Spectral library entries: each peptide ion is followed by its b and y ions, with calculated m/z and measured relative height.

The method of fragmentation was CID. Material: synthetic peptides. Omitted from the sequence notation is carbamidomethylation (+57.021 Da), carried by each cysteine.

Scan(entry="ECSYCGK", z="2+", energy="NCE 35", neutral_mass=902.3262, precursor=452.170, masses=[364.1649,614.2603,527.2283,204.1343,147.1128,757.2280,290.0805,387.6491,774.2909,377.1125,540.1759,700.2065], heights=[999,889,529,380,200,190,150,140,60,50,50,20], annotation=["y3","y5","y4","y2","y1","b6","b2","y6 2+","y6","b3","b4","b5"])

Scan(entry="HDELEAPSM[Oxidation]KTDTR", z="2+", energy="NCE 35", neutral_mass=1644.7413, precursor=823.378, masses=[951.4564,1370.5892,695.2995,1022.4935,276.1666,624.2624,1151.5361,697.3350,495.2198,792.3522,1264.6201,253.0931,1393.6627,382.1357,754.8485,492.2412,511.7504,620.3362,767.3716,1026.4197,854.4036,1154.5146,1508.6897], heights=[999,856,742,714,628,571,371,342,228,228,228,200,200,143,114,57,57,57,57,57,29,29,29], annotation=["y8","b12","b6","y9","y2","b5","y10","y12 2+","b4","b7","y11","b2","y12","b3","y13 2+","y4","y9 2+","y5","y6","b9","y7","b10","y13"])

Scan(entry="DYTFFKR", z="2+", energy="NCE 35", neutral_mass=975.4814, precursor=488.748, masses=[431.2345,698.3984,597.3508,349.7029,450.2823,279.0975,380.1452,175.1190,303.2139,299.1790,674.2820], heights=[999,669,490,450,310,140,100,60,60,40,20], annotation=["y6 2+","y5","y4","y5 2+","y3","b2","b3","y1","y2","y4 2+","b5"])

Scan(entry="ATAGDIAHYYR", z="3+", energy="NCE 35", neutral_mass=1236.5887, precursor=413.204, masses=[533.2593,497.7407,173.0921,583.7831,319.6559], heights=[999,140,80,70,10], annotation=["y9 2+","y8 2+","b2","y10 2+","y4 2+"])

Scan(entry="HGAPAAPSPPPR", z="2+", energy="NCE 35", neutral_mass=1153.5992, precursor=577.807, masses=[889.4890,650.3621,266.1248,960.5261,195.0876,505.2518,1017.5476,480.7667,445.2481,466.2773,721.3992,689.3365,434.2146,792.4363,553.3093,369.2245], heights=[999,320,240,210,150,150,150,100,60,60,60,40,30,30,20,10], annotation=["y9","y6","b3","y10","b2","b6","y11","y10 2+","y9 2+","y4","y7","b8","b5","y8","y5","y3"])

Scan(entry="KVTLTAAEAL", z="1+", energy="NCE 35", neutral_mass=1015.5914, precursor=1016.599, masses=[885.5040,814.4669,685.4243,614.3872,543.3501,442.3024,688.3876,789.4352], heights=[999,599,210,110,40,20,10,10], annotation=["b9","b8","b7","b6","b5","b4","y7","y8"])

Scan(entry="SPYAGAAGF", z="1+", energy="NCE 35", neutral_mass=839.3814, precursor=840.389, masses=[618.2882,547.2511,675.3097,493.2405,656.3038,476.2140,419.1925,348.1554,422.2034,753.3566,294.1448,365.1819], heights=[999,509,390,200,190,140,100,50,50,30,20,10], annotation=["b7","b6","b8","y6","y7","b5","b4","b3","y5","y8","y3","y4"])

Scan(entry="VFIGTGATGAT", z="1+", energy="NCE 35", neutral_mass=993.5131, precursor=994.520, masses=[875.4622,748.3835,635.2995,747.4036,804.4250,646.3559,578.2780,895.4520,477.2303,417.2496,518.2973,575.3188,349.1718], heights=[999,420,380,240,180,160,100,80,60,40,40,40,20], annotation=["b10","y9","y8","b8","b9","b7","y7","y10","y6","b4","b5","b6","y4"])

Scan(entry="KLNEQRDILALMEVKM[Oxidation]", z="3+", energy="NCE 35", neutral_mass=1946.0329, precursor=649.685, masses=[777.9191,827.4532,891.5007,909.9763,555.8170,591.3355,713.3978,853.4342,393.2166,837.4209,442.7329,766.3838,769.4315,499.2749,485.2718,796.4128,294.1482,522.2592,731.8915,950.5049,589.8116,1181.6637,242.1863,997.5425,1063.5890,197.1120,613.3304,884.4584,475.7561,653.2997,1110.6266,1294.7478,327.1535,356.2292,383.6955,385.2194,419.2141,532.2982,667.8622], heights=[999,809,699,400,330,330,330,290,220,220,200,150,150,140,120,120,110,100,100,80,60,60,50,50,50,40,40,40,30,30,30,30,20,20,20,20,20,20,20], annotation=["b13 2+","b14 2+","b15 2+","y15 2+","b9 2+","b10 2+","b12 2+","y14 2+","y3","y7","b7 2+","y6","b6","b8 2+","b4","y13 2+","y2","y4","y12 2+","y8","y10 2+","b10","b2","b8","y9","y3 2+","b5","b7","y8 2+","y5","b9","b11","y5 2+","b3","y6 2+","b6 2+","y7 2+","y9 2+","y11 2+"])

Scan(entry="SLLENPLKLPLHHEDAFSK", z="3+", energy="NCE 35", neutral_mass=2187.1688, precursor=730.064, masses=[816.4489,711.3804,873.4703,994.5336,937.9916,868.9702,833.3788,647.3329,678.4059,696.3199,1021.5389,452.2504,904.4887,485.7225,811.4567,978.0229,590.7909,654.3457,746.9354,1180.5746,970.4377,417.1931,1008.6088,557.2930,895.5247,542.2645,567.2773,609.8765,1218.7456,314.2074,767.4298,443.2500,553.3344,1105.6616,1355.8046,504.8080,1083.5217,1293.6586,226.6288,234.1448,348.6636,381.2133,448.2660,1051.0757], heights=[999,911,735,617,558,514,500,367,367,323,279,250,235,206,191,191,176,176,176,162,147,132,132,118,118,88,88,88,88,73,73,59,59,59,59,44,44,44,29,29,29,29,29,29], annotation=["y14 2+","y12 2+","y15 2+","y17 2+","y16 2+","b15 2+","y7","y11 2+","b12 2+","y6","b18 2+","y4","b16 2+","y8 2+","b14 2+","b17 2+","y10 2+","b6","b13 2+","y10","y8","y7 2+","b9","b5","b8","y9 2+","y5","b11 2+","b11","b3","b7","b4","b10 2+","b10","b12","b9 2+","y9","y11","y4 2+","y2","y6 2+","y3","b8 2+","y18 2+"])

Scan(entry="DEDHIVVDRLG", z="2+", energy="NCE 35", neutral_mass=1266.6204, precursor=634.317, masses=[658.3882,610.2467,771.4723,559.3198,497.1627,596.8015,454.7693,540.2595,512.2827,709.3151,460.2514,345.2245,576.8040,923.4105,808.3835,908.5312,1023.5582,462.2089], heights=[999,490,430,420,320,260,250,250,230,220,180,160,160,110,100,40,30,10], annotation=["y6","b5","y7","y5","b4","b10 2+","y8 2+","b9 2+","y9 2+","b6","y4","y3","y10 2+","b8","b7","y8","y9","b8 2+"])

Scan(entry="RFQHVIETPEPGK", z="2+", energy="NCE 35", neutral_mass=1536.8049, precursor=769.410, masses=[1237.6324,301.1870,910.4894,1011.5370,628.3301,668.3627,527.2824,781.4468,870.4567,619.3198,757.3727,569.2943,696.3569,969.5251,432.2354,506.2722,667.8462,1106.5841,455.7483,1381.7111,1391.7067,430.2296], heights=[999,509,450,360,260,220,210,160,160,80,80,60,50,40,30,30,30,30,20,20,20,10], annotation=["b10","y3","b7","b8","y6","b5","y5","b6","y8","b10 2+","y7","b4","b12 2+","y9","b3","b8 2+","b11 2+","y10","b7 2+","y12","b12","y4"])

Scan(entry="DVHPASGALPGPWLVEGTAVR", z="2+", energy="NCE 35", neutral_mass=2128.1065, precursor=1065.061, masses=[1281.6949,848.4261,1777.9596,889.4834,1007.5471,735.3420,958.0129,1394.7791,1522.8376,352.1616,1609.8696,1127.6207,1184.6422,503.2936,1465.8162,1680.9067,520.2514,632.3362,731.4046,733.4117,1002.5003,1497.7849,1626.8275,607.2834,844.4887,1030.5680,1398.7164,1955.0022,664.3049,945.4789], heights=[999,440,320,200,180,150,150,140,100,70,60,50,50,40,40,40,30,30,30,30,30,30,30,20,20,20,20,20,10,10], annotation=["y12","b9","y18","y18 2+","y20 2+","b8","y19 2+","y13","y15","b3","y16","y10","y11","y5","y14","y17","b5","y6","y7","y14 2+","b11","b15","b16","b6","y8","y9","b14","b20","b7","b10"])